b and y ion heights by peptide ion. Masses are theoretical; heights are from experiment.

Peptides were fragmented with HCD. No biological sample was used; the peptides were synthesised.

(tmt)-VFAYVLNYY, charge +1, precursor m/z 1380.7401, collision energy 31
(329.239) 330 b1
(345.145) 20 y2
(476.307) 340 b2
(547.344) 719 b3
(710.407) 999 b4
(809.476) 689 b5
(922.560) 250 b6
(1036.603) 160 b7
(1199.666) 20 b8

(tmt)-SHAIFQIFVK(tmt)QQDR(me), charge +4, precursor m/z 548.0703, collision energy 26
(189.135) 80 y1
(227.634) 120 b2²⁺
(263.153) 450 b3²⁺
(304.162) 10 y2
(319.695) 589 b4²⁺
(388.563) 40 y7³⁺
(393.229) 260 b5²⁺
(426.257) 40 y8³⁺
(432.220) 20 y3
(454.261) 170 b2
(457.258) 659 b6²⁺
(459.272) 150 y5²⁺
(468.944) 30 y9³⁺
(508.806) 220 y6²⁺
(513.800) 220 b7²⁺
(517.966) 130 y10³⁺
(525.298) 480 b3
(555.661) 10 y11³⁺
(560.279) 40 y4
(582.340) 999 y7²⁺
(587.335) 30 b8²⁺
(638.382) 320 b4
(638.882) 779 y8²⁺
(702.912) 629 y9²⁺
(776.446) 819 y10²⁺
(785.451) 70 b5
(832.988) 50 y11²⁺
(913.509) 30 b6

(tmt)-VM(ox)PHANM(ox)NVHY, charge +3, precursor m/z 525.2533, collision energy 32
(182.081) 100 y1
(319.140) 599 y2
(329.239) 100 b1
(355.696) 280 b4²⁺
(391.215) 80 b5²⁺
(418.208) 30 y3
(448.237) 280 b6²⁺
(476.274) 270 b2
(521.754) 260 b7²⁺
(532.251) 30 y4
(578.776) 999 b8²⁺
(628.310) 569 b9²⁺
(696.839) 40 b10²⁺
(710.386) 110 b4
(781.423) 60 b5
(793.330) 90 y6
(864.367) 220 y7
(895.466) 40 b6

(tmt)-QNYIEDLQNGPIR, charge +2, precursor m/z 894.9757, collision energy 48
(175.119) 869 y1
(288.203) 40 y2
(358.229) 999 b1
(385.256) 150 y3
(442.277) 310 y4
(472.272) 989 b2
(556.320) 100 y5
(635.335) 569 b3
(684.379) 40 y6
(748.419) 180 b4
(797.463) 390 y7
(877.462) 80 b5
(912.490) 60 y8
(992.489) 250 b6
(1041.532) 20 y9

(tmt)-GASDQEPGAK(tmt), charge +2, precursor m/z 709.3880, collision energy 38
(287.192) 100 b1
(358.229) 100 b2
(376.276) 180 y1
(445.261) 90 b3
(447.313) 60 y2
(504.334) 40 y3
(560.288) 569 b4
(601.387) 999 y4
(688.346) 180 b5
(730.430) 100 y5
(817.389) 649 b6
(858.488) 200 y6
(971.463) 50 b8
(973.515) 50 y7
(1042.500) 70 b9

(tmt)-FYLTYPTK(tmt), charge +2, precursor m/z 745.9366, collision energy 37
(376.276) 300 y1
(377.239) 480 b1
(477.323) 60 y2
(540.302) 450 b2
(574.376) 999 y3
(653.386) 390 b3
(754.434) 380 b4
(838.487) 210 y5
(917.497) 180 b5
(951.571) 120 y6
(1114.635) 110 y7

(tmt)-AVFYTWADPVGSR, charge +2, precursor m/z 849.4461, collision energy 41
(175.119) 120 y1
(262.151) 20 y2
(301.207) 360 b1
(319.172) 30 y3
(400.276) 270 b2
(418.241) 20 y4
(515.294) 999 y5
(547.344) 200 b3
(710.407) 110 b4
(811.455) 100 b5
(887.437) 10 y8
(988.485) 10 y9
(997.534) 10 b6
(1151.548) 10 y10
(1183.599) 40 b8
(1298.616) 20 y11

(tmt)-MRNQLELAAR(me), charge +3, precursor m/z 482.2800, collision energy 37
(189.135) 999 y1
(259.160) 190 b2²⁺
(260.172) 110 y2
(316.181) 210 b3²⁺
(331.209) 390 y3
(361.211) 130 b1
(380.210) 140 b4²⁺
(436.752) 70 b5²⁺
(444.293) 609 y4
(501.274) 609 b6²⁺
(517.312) 50 b2
(542.815) 30 y9²⁺
(557.816) 340 b7²⁺
(573.336) 659 y5
(593.334) 300 b8²⁺
(628.853) 90 b9²⁺
(631.355) 170 b3
(686.420) 240 y6
(814.478) 80 y7
(928.521) 80 y8
(1001.540) 50 b6